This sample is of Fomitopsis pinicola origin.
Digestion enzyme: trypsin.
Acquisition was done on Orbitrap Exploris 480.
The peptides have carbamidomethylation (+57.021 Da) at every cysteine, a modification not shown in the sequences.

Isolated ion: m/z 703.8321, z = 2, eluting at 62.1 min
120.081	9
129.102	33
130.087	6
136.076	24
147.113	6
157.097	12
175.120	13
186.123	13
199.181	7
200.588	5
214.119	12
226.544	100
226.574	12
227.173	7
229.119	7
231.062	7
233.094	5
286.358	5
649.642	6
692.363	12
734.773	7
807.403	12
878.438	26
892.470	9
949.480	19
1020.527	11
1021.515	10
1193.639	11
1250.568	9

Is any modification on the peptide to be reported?
No.

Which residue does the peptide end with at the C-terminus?
Arginine [R].

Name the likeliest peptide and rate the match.
  GVDDAAADELFQR (99%)

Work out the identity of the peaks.
y(1) 175.120
y(5) 692.363
y(6) 807.403
y(7) 878.438
y(8) 949.480
y(9) 1020.527
y(11) 1250.568
b(2) 157.097
a(2) 129.102
internal AAA 214.119
imm. F 120.081

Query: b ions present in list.
b2.

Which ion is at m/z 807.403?
The peak at m/z 807.403 is assigned to y(6), which represents the last 6 residues (DELFQR), charge 1+.